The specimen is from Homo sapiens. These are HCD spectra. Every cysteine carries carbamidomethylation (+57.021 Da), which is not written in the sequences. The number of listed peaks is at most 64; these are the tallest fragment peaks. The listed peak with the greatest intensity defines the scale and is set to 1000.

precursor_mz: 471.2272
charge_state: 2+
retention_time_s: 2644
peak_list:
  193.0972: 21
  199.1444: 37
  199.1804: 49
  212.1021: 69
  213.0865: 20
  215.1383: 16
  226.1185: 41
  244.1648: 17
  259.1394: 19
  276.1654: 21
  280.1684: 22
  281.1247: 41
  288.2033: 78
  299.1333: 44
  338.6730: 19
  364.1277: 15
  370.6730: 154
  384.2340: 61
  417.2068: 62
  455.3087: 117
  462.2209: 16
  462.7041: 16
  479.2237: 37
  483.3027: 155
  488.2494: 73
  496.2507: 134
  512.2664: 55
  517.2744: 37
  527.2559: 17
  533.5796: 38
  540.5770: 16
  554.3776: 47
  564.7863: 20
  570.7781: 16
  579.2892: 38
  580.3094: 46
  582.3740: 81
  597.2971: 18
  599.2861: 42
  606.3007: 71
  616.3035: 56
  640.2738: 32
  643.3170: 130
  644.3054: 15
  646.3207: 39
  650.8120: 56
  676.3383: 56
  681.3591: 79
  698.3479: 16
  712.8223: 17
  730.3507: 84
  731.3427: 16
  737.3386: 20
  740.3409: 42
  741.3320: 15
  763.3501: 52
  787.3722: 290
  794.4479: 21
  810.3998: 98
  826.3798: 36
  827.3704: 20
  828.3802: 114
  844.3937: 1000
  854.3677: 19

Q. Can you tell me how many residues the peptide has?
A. Residue count: 9.

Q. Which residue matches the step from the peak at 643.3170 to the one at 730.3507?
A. Gap 87.0337: serine (S), residue mass 87.0320.

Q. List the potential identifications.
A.
- PGGSFGYTR (confidence 0.99)

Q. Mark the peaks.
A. y2 (276.17), y4 (496.25), y5 (643.32), y6 (730.35), y7 (787.37), y8 (844.39), b3 (212.10), b4 (299.13), y2-NH3 (259.14), y4-NH3 (479.22), y8-H2O (826.38), y8-NH3 (827.37), b4-H2O (281.12), p-H2O 2+ (462.22)